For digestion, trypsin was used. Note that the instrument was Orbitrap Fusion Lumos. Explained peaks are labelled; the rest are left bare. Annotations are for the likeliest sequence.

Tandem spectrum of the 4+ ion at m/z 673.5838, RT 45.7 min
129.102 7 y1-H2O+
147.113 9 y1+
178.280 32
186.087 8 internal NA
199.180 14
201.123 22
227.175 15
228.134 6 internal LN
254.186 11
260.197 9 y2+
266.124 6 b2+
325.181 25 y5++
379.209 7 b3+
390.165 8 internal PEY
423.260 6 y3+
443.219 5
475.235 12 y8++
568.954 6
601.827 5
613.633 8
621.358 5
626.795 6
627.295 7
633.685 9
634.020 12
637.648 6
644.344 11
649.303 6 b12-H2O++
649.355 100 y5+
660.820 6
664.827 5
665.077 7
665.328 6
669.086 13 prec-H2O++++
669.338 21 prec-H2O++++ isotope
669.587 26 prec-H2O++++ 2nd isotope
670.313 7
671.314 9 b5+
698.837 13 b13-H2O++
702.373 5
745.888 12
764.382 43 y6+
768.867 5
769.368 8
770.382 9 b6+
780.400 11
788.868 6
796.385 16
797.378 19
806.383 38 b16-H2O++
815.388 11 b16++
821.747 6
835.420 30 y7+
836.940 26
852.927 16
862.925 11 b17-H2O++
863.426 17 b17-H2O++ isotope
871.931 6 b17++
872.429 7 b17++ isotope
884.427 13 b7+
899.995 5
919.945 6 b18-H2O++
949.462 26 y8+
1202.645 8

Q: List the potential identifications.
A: QHLYEVNMGATAVGTGLNADPEYIK
Reliability: very high
Other candidates: -

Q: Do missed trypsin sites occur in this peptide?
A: No site was missed.

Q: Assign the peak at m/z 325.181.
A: You are looking at y5++ at m/z 325.181, which corresponds to the last 5 residues (PEYIK), charge 2+.

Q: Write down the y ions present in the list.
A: y1, y2, y3, y5, y6, y7 and y8.